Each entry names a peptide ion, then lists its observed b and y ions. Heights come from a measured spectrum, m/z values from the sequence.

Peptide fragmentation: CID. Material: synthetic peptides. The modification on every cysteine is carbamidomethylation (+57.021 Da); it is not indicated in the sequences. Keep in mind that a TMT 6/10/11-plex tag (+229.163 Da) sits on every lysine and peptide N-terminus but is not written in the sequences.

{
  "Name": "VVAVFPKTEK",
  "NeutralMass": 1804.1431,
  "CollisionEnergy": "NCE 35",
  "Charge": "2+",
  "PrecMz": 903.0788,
  "moz": [329.239, 376.276, 428.307, 499.344, 505.318, 530.842, 598.413, 600.399, 604.376, 606.366, 650.923, 653.910, 689.429, 715.445, 738.963, 745.481, 842.534, 1060.677, 1199.792, 1207.745, 1300.839, 1306.813, 1377.851, 1429.882, 1476.919],
  "RelativeIntensity": [0.226, 0.962, 0.396, 0.623, 0.094, 0.226, 0.679, 0.038, 0.189, 0.094, 0.094, 0.076, 0.302, 0.396, 0.321, 0.830, 0.208, 1.000, 0.057, 0.830, 0.019, 0.208, 0.302, 0.302, 0.377],
  "annotation": ["b1", "y1", "b2", "b3", "y2", "y5^2+", "b4", "b7^2+", "y6^2+", "y3", "b8^2+", "y7^2+", "y8^2+", "b9^2+", "y9^2+", "b5", "b6", "y5", "b7", "y6", "b8", "y7", "y8", "b9", "y9"]
}

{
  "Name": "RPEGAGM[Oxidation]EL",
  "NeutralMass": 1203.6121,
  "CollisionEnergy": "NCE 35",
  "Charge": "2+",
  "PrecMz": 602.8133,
  "moz": [370.716, 386.271, 399.227, 408.180, 465.201, 472.745, 483.324, 536.238, 537.266, 593.260, 612.367, 740.425, 819.355],
  "RelativeIntensity": [0.030, 0.212, 0.061, 0.061, 0.061, 0.242, 0.061, 0.121, 1.000, 0.545, 0.273, 0.030, 0.182],
  "annotation": ["b5^2+", "b1", "b6^2+", "y3", "y4", "b7^2+", "b2", "y5", "b8^2+", "y6", "b3", "b5", "y8"]
}

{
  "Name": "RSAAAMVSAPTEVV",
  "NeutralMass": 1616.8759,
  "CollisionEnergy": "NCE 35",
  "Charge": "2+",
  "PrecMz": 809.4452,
  "moz": [458.765, 544.298, 586.326, 615.335, 636.850, 686.415, 701.372, 750.906, 817.455, 916.524, 1003.556, 1074.593, 1272.693, 1401.736],
  "RelativeIntensity": [0.020, 0.100, 0.030, 0.050, 0.080, 0.050, 1.000, 0.650, 0.040, 0.120, 0.080, 0.350, 0.020, 0.030],
  "annotation": ["b7^2+", "y5", "b10^2+", "y6", "b11^2+", "b5", "b12^2+", "b13^2+", "b6", "b7", "b8", "b9", "b11", "b12"]
}

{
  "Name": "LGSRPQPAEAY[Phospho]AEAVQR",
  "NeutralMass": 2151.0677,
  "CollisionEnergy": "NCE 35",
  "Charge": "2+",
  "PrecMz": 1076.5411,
  "moz": [343.254, 400.276, 402.246, 473.283, 487.308, 583.330, 602.326, 642.785, 643.409, 673.363, 706.814, 833.391, 840.403, 868.520, 875.922, 876.907, 905.418, 916.392, 925.456, 965.573, 987.430, 989.485, 1036.610, 1165.653, 1187.509, 1236.690, 1284.562, 1412.621, 1479.719, 1509.673, 1679.799, 1750.836, 1752.807, 1849.905, 1977.963],
  "RelativeIntensity": [0.020, 0.010, 0.030, 0.160, 0.020, 0.010, 0.050, 0.010, 0.120, 0.020, 0.010, 0.030, 0.050, 0.190, 0.070, 0.040, 0.150, 0.050, 0.050, 0.020, 0.170, 0.090, 1.000, 0.170, 0.030, 0.030, 0.190, 0.050, 0.020, 0.230, 0.090, 0.020, 0.020, 0.030, 0.040],
  "annotation": ["b1", "b2", "y3", "y4", "b3", "b9^2+", "y5", "y11^2+", "b4", "y6", "y12^2+", "y14^2+", "b13^2+", "b6", "b14^2+", "y15^2+", "y16^2+", "y7", "b15^2+", "b7", "y8", "b16^2+", "b8", "b9", "y10", "b10", "y11", "y12", "b11", "y13", "b13", "b14", "y15", "b15", "b16"]
}